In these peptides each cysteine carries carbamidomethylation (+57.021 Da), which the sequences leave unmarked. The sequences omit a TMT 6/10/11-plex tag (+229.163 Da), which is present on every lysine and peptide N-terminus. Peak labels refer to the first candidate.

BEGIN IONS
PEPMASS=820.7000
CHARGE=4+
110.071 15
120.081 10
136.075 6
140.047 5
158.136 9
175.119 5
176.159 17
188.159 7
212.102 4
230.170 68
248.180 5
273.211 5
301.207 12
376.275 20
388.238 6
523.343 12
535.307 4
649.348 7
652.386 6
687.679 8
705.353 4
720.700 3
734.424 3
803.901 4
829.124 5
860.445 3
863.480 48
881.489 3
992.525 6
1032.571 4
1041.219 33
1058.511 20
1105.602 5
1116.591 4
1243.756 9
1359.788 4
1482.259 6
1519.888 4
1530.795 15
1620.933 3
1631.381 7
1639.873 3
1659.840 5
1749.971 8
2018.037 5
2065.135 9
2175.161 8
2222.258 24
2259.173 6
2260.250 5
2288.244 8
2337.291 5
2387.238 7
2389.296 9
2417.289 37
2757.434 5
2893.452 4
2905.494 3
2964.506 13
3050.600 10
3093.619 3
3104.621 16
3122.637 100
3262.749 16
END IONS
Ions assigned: 120.081: F immonium | 230.170: whole tag | 273.211: a1 | 301.207: b1 | 376.275: y1 | 388.238: b2 | 523.343: y2 | 535.307: b3 | 649.348: b4 | 652.386: y3 | 863.480: y5 | 992.525: y6 | 1058.511: b7 | 1105.602: y7 | 1519.888: y9 | 1530.795: b9 | 1620.933: y10 | 1659.840: b10 | 1749.971: y11 | 2175.161: b13 | 2222.258: y13 | 2260.250: a14 | 2288.244: b14 | 2337.291: y14 | 2389.296: a15 | 2417.289: b15 | 2757.434: b18
Possible peptides:
  ASFNFFDKDQ(+0.98)TGKLEPNEFK 0.98
Chemical formula: C140[13C]16H235N29[15N]4O43; Theoretical neutral mass: 3278.7635 Da; Cleavages seen: 15 of 19; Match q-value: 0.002; Measured neutral mass: 3278.771 Da; Order taken from the database: K8-D9, G12-K13, P16-N17

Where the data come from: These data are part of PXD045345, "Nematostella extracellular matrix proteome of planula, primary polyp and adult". In terms of species, the sample is from Nematostella vectensis. Sample conditions: material: decellularized mesoglea (extracellular matrix). Protease used: trypsin. Note that the instrument was Q Exactive.